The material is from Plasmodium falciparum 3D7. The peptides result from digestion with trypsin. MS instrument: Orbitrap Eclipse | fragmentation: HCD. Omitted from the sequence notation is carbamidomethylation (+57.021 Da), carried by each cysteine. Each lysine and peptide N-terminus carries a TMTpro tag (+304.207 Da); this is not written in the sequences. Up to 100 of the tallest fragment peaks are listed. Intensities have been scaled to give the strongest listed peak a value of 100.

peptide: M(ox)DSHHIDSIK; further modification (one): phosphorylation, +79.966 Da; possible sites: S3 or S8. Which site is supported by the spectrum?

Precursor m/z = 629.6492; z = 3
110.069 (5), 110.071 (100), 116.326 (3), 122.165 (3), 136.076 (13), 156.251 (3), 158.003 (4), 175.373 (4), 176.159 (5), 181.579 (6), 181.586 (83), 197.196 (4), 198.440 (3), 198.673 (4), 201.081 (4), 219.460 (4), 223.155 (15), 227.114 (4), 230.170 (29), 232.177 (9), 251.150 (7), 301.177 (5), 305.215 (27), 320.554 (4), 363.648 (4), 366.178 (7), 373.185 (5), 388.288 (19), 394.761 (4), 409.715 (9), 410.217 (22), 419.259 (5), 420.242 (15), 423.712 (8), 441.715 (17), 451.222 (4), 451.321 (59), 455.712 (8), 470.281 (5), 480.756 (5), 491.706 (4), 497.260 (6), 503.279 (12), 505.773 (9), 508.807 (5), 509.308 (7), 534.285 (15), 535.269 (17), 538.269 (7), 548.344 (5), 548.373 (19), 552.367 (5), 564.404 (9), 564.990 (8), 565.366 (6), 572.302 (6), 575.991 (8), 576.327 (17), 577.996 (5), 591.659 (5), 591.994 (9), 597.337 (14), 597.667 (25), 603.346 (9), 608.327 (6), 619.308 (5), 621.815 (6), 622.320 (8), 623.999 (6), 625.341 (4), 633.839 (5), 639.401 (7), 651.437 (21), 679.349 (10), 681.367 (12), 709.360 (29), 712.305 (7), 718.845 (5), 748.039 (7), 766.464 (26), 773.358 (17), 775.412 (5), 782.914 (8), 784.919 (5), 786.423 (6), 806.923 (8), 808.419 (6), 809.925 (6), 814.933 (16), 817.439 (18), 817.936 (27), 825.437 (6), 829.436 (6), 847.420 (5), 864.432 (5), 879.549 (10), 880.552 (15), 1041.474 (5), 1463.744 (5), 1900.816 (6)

So it is S3: M(ox)DS(ph)HHIDSIK. It is S3, and not S8, that fits y3 at 651.437, y4 at 766.464 and y5 at 879.549.

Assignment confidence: 98%
Peaks accounted for:
- Imm-H, 110.07
- whole tag, 305.22
- int. HID, 366.18
- y1, 451.32
- b5-H3PO4^2, 455.71
- b2-CH4SO, 503.28
- y6^2, 508.81
- y2, 564.40
- y3, 651.44
- y4, 766.46
- b4-H3PO4, 773.36
- y5, 879.55